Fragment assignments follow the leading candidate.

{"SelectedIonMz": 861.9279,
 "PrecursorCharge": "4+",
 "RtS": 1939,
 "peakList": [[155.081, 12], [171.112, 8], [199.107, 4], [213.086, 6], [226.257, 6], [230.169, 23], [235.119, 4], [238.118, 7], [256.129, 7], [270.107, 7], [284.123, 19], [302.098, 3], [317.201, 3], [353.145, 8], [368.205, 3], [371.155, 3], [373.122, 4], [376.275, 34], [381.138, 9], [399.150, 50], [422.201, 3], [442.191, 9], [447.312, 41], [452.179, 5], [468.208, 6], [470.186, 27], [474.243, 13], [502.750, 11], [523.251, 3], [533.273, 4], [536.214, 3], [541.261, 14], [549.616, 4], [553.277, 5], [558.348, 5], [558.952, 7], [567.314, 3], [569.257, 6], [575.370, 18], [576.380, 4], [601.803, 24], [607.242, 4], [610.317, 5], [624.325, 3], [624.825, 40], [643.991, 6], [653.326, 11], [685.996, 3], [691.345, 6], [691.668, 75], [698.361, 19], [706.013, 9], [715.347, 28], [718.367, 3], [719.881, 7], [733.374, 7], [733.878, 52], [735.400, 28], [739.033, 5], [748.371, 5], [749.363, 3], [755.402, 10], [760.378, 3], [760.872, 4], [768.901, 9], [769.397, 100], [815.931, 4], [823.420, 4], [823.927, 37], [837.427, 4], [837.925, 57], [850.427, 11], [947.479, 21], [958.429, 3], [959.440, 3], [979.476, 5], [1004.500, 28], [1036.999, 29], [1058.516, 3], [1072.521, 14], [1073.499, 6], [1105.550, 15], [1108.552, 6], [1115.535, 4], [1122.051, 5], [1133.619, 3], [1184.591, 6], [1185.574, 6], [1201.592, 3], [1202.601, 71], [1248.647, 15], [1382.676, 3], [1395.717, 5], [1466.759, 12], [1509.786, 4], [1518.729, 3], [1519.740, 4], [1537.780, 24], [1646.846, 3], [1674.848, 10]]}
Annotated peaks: 376.275 (y1 +K[TMT6plex]), 447.312 (y2 +A), 575.370 (y3 +Q), 735.400 (y4 +C[Carbamidomethyl]), 368.205 (y4 2+), 850.427 (y5 +D), 947.479 (y6 +P), 474.243 (y6 2+), 1004.500 (y7 +G), 502.750 (y7 2+), 1105.550 (y8 +T), 553.277 (y8 2+), 1202.601 (y9 +P), 601.803 (y9 2+), 317.201 (b1 +[TMT6plex]-S), 533.273 (b3 +SE), 1133.619 (b6 +K[TMT6plex]NE), 567.314 (b6 2+), 1248.647 (b7 +D), 624.825 (b7 2+), 1395.717 (b8 +F), 698.361 (b8 2+), 1466.759 (b9 +A), 733.878 (b9 2+), 1537.780 (b10 +A), 769.397 (b10 2+), 1674.848 (b11 +H), 837.925 (b11 2+), 558.952 (b11 3+), 610.317 (b13 3+ +PG), 979.476 (b14 2+ +E), 653.326 (b14 3+), 1036.999 (b15 2+ +D), 691.668 (b15 3+), 1072.521 (b16 2+ +A), 715.347 (b16 3+), 1122.051 (b17 2+ +V), 748.371 (b17 3+), 558.348 (y3-NH3), 718.367 (y4-NH3), 1184.591 (y9-H2O), 1185.574 (y9-NH3), 1509.786 (a10), 1646.846 (a11), 155.081 (int(PG)), 171.112 (int(AV)), 199.107 (int(PT)), 213.086 (int(PD)), 235.119 (int(HP)), 238.118 (int(PTG-H2O)), 256.129 (int(PTG)), 270.107 (int(GPD)), 284.123 (int(PGE)), 302.098 (int(GED)), 371.155 (int(TGPD)), 399.150 (int(PGED)), 468.208 (int(PTGPD)), 470.186 (int(PGEDA)), 569.257 (int(PGEDAV)), 230.169 (tag ion)
Best candidate: [TMT6plex]-SSEK[TMT6plex]NEDFAAHPGEDAVPTGPDC[Carbamidomethyl]QAK[TMT6plex]
Confidence: confident, 99%
Elemental formula: C138[13C]12H233N36[15N]3O51S
Mass error: -1.4 ppm
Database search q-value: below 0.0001
Protein match: A-kinase anchor protein 12 (AKAP12, Q02952)
Residues whose order the peaks leave open: S2-E3, K4-E6, P12-G13

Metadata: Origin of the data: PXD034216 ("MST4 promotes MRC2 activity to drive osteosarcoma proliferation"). Organism: Homo sapiens. Recorded for this sample: strain: SaOS-2; material: osteosarcoma cells; tmt mix: MST4 overexpression and empty vector control, three replicates each. The peptides come from proteins digested with trypsin. The instrument in this experiment was Orbitrap Fusion; ions were fragmented by HCD.